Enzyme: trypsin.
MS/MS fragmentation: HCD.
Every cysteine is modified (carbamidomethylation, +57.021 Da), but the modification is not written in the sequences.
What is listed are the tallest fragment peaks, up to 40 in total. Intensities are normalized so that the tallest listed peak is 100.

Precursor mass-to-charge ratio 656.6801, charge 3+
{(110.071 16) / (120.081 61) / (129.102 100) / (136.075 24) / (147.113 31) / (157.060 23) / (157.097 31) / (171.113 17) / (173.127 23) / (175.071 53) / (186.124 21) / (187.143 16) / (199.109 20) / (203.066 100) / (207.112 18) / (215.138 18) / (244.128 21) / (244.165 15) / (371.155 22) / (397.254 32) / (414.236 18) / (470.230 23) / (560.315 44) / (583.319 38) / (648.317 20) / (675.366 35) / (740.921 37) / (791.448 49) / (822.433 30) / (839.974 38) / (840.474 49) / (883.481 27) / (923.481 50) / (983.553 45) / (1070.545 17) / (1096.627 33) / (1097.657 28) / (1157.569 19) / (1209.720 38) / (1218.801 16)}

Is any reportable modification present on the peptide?
Nope.

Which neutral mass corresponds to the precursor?
1967.018 Da, which is the difference m/z − 1.00728 multiplied by 3.

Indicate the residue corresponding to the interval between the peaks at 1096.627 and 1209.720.
A residue mass of 113.084, that of leucine or isoleucine (L/I), matches the observed gap of 113.093.

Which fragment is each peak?
b2 at 203.07; y1-H2O at 129.10; a2 at 175.07; y14 2+ at 791.45; y15 2+ isotope at 840.47; y8 at 983.55; y15 3+ at 560.32; y10 at 1209.72; y15 2+ at 839.97; y13 2+ at 740.92; y9 at 1096.63; y3 at 397.25; y1 at 147.11; y16 2+ at 883.48; PTGD internal at 371.16; H immonium at 110.07

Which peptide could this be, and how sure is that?
SDSPTGDVLLDETLKHIK
Confidence in the match: 99%
Close rivals: -